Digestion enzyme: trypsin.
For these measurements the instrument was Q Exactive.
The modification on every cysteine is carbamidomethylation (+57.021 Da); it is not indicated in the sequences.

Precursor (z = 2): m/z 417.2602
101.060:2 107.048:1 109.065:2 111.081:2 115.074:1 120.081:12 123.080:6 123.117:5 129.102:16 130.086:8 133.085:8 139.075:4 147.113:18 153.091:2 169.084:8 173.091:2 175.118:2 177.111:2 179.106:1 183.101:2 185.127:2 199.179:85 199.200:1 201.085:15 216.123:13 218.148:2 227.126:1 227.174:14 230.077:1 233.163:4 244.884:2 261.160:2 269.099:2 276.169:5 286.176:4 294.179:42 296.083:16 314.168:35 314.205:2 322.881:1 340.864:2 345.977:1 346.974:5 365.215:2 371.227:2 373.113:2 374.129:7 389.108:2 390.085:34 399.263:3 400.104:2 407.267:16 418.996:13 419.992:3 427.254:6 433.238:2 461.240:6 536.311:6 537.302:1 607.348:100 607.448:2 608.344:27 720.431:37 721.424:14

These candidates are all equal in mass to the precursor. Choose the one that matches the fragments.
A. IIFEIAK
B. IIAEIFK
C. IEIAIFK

B
Matched ions (b and y): 5 for A, 8 for B and 5 for C.

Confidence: 0.99
Fragment ions:
mz,ion
120.081,imm. F
129.102,y(1)-H2O
130.086,y(1)-NH3
147.113,y(1)
173.091,int. AE-CO
185.127,int. IA
199.179,a(2)
201.085,int. AE
227.174,b(2)
233.163,int. IF-CO
261.160,int. IF
276.169,y(2)-H2O
294.179,y(2)
399.263,a(4)
407.267,y(3)
427.254,b(4)
461.240,int. AEIF
536.311,y(4)
607.348,y(5)
720.431,y(6)